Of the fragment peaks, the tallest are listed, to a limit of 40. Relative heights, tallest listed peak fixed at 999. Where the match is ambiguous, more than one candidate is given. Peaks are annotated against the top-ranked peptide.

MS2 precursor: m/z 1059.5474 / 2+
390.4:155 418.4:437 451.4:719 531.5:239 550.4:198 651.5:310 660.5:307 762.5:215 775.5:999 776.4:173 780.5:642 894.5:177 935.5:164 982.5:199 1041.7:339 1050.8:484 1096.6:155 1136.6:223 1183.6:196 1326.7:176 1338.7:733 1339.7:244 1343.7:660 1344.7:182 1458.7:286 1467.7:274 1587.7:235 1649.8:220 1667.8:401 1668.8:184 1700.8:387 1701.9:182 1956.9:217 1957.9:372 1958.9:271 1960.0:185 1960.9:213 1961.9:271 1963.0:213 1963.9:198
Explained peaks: 451.4 = y1 +K[+304.2071], 550.4 = y2 +V, 651.5 = y3 +T, 780.5 = y4 +E, 982.5 = y6 +SD, 1096.6 = y7 +N, 1183.6 = y8 +S, 1343.7 = y9 +C[+57.0215], 1458.7 = y10 +D, 1587.7 = y11 +E, 1700.8 = y12 +I, 418.4 = b1 +[+304.2071]-I, 531.5 = b2 +I, 660.5 = b3 +E, 775.5 = b4 +D, 935.5 = b5 +C[+57.0215], 1136.6 = b7 +SN, 1338.7 = b9 +SD, 1467.7 = b10 +E, 1667.8 = b12 +TV, 762.5 = y4-H2O, 1326.7 = y9-NH3, 1649.8 = b12-H2O, 390.4 = a1, 1050.8 = precursor-H2O^2, 776.4 = b4 13C, 1339.7 = b9 13C, 1344.7 = y9 13C, 1668.8 = b12 13C, 1701.9 = y12 13C
Match: [+304.2071]-IIEDC[+57.0215]SNSDETVK[+304.2071]
Confidence: very high, 99%
Modifications: a TMTpro tag on the N-terminus, carbamidomethylation on C5 and a TMTpro tag on K13
Molecular formula: C76[13C]14H150N18[15N]4O33S
Calculated mass: 2117.0807 Da
Error: -0.2 ppm
Intensity explained: 80%
Cleavages seen: 11 of 12
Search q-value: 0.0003
Organism: Rattus norvegicus
Precursor neutral mass: 2117.080 Da
Stretches of unproven order: S8-D9

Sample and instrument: The sample comes from Rattus norvegicus. Sample details: material: neurointermediate lobe of pituitary; strain: Sprague Dawley; fraction: 12. The protease here was trypsin. For these measurements the instrument was Orbitrap Fusion Lumos and fragmentation was done by CID. Fragment tolerance: 0.5 m/z.